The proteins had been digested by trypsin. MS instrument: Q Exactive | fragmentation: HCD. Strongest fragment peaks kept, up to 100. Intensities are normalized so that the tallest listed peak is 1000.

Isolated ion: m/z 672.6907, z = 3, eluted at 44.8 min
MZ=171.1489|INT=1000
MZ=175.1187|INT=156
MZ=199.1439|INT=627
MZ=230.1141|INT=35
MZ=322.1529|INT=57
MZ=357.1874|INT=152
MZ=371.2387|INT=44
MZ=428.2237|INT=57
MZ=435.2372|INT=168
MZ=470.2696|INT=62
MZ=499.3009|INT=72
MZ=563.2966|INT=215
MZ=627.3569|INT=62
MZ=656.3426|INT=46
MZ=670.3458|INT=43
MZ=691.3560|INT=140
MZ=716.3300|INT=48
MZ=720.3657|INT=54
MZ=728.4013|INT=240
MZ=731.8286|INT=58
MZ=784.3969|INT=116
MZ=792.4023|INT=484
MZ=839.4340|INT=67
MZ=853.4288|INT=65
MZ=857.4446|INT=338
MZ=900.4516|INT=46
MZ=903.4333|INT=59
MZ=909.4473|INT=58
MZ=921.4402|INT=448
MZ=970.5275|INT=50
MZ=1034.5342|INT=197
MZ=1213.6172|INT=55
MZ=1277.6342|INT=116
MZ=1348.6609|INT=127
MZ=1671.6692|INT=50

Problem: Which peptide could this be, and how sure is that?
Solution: VVLNK(+114.04)ADQIETQQLM(+15.99)R
Confidence: 99%

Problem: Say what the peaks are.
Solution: y1+ +R (175.1187); y2+ +M(+15.99) (322.1529); y3+ +L (435.2372); y4+ +Q (563.2966); y5+ +Q (691.3560); y6+ +T (792.4023); y7+ +E (921.4402); y8+ +I (1034.5342); y10+ +DQ (1277.6342); y11+ +A (1348.6609); y14++ +LNK(+114.04) (909.4473); b2+ +VV (199.1439); y3-CH4SO+ (371.2387); y4-CH4SO+ (499.3009); y5-CH4SO+ (627.3569); y6-CH4SO+ (728.4013); y7-CH4SO+ (857.4446); y7-H2O+ (903.4333); y8-CH4SO+ (970.5275); y10-CH4SO+ (1213.6172); y14-H2O++ (900.4516); b14-NH3++ (839.4340); a2+ (171.1489); int(TQ) (230.1141); int(NK(+114.04)) (357.1874); int(NK(+114.04)A) (428.2237); int(LNK(+114.04)) (470.2696)